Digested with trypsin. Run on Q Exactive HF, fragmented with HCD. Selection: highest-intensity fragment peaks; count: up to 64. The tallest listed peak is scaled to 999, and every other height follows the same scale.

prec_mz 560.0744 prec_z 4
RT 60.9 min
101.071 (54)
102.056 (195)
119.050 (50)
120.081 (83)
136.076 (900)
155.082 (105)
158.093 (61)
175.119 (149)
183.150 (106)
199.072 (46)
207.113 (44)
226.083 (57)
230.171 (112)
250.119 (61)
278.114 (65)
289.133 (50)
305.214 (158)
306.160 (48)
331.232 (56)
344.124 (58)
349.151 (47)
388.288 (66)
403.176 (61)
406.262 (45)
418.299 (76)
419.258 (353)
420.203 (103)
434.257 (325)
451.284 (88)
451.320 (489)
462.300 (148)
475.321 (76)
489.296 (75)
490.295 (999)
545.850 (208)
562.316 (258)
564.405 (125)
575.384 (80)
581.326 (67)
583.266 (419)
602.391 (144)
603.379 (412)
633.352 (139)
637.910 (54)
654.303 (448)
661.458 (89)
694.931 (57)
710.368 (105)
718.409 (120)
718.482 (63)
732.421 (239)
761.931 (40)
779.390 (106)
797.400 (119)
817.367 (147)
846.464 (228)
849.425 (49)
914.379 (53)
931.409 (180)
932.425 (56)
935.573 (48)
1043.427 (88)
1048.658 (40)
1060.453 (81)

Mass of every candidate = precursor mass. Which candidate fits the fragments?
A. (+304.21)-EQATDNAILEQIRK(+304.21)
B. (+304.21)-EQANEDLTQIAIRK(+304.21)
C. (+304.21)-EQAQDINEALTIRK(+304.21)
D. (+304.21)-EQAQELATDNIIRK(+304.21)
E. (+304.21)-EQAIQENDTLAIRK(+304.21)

A, peptide (+304.21)-EQATDNAILEQIRK(+304.21). Number of matched b and y ions: 9 for A, 4 for B, 4 for C, 4 for D and 4 for E.

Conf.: 95%
Identified fragments: imm(Q) 101.071, imm(E) 102.056, intact tag 305.214, a(1)+ 406.262, b(1)+ 434.257, y(1)+ 451.320, y(6)++ 545.850, b(2)+ 562.316, y(7)++ 602.391, b(3)+ 633.352, y(8)++ 637.910, y(9)++ 694.931, b(5)+ 849.425
Probably co-isolated: (+304.21)-EFESYGPIK(+304.21) (3+, m/z 559.98): y(2)+ 564.405, b(2)+ 581.326, y(3)+ 661.458, b(3)+ 710.368, y(4)+ 718.482, b(4)+ 797.400